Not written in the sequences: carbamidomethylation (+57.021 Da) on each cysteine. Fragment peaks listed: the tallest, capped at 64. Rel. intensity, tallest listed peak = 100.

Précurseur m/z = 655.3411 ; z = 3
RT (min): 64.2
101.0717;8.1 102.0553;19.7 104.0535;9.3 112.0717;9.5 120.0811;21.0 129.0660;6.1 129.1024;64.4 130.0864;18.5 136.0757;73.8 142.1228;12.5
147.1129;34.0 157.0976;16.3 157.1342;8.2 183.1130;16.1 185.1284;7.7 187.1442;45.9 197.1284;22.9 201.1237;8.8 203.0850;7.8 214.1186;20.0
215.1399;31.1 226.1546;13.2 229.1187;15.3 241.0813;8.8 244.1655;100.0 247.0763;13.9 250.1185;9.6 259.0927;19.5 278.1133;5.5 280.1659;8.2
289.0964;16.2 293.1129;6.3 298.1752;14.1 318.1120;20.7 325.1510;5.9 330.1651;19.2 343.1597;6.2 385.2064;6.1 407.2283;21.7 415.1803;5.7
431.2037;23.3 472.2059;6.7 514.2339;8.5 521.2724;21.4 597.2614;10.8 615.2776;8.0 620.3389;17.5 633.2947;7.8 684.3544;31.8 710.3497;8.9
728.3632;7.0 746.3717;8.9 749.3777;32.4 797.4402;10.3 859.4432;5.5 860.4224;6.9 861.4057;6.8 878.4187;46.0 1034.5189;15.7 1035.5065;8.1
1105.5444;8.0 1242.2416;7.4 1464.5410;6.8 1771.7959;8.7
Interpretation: ITTIDMALAGVEEVNYPK (0.99)
Mods: none | Elemental formula: C87H142N20O29S | Calculated mass: 1962.9972 Da | Precursor error: +2.2 ppm | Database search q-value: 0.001 | Source protein: Pyruvate ferredoxin/flavodoxin oxidoreductase (TPE_0803, S6A867) | Neutral mass: 1963.001 Da | Termini: one end was not made by the enzyme | Order not fixed by the main ion series: I1-T2, T3-A7, G10-V11
Peak assignments: 101.0717 is int AG-CO, 102.0553 is immonium E, 104.0535 is immonium M, 129.0660 is int AG, 129.1024 is y_1-H2O, 130.0864 is y_1-NH3, 136.0757 is immonium Y, 147.1129 is y_1, 157.0976 is int GV, 157.1342 is int AL-CO, 185.1284 is int AL, 187.1442 is a_2, 197.1284 is b_2-H2O, 201.1237 is int ID-CO, 203.0850 is int MA, 214.1186 is int VN, 215.1399 is b_2, 226.1546 is y_2-H2O, 229.1187 is int ID, 241.0813 is int EE-H2O, 244.1655 is y_2, 247.0763 is int DM, 250.1185 is int NY-CO, 259.0927 is int EE, 278.1133 is int NY, 298.1752 is b_3-H2O, 318.1120 is int DMA, 325.1510 is int EVN-H2O, 330.1651 is int TID, 343.1597 is int EVN, 407.2283 is y_3, 415.1803 is int GVEE, 431.2037 is y_7-NH3++, 472.2059 is int EEVN, 521.2724 is y_4, 620.3389 is y_5, 728.3632 is b_7-H2O, 746.3717 is b_7, 749.3777 is y_6, 859.4432 is b_8, 860.4224 is y_7-H2O, 861.4057 is y_7-NH3, 878.4187 is y_7, 1034.5189 is y_9, 1105.5444 is y_10

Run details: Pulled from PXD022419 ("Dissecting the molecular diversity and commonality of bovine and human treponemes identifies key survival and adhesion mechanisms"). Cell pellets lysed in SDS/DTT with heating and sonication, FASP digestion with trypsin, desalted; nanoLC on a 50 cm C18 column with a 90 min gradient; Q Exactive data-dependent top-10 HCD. Sample details: organism: Treponema pedis; material: cell pellet. The protease here was trypsin. Instrument for these spectra: Q Exactive.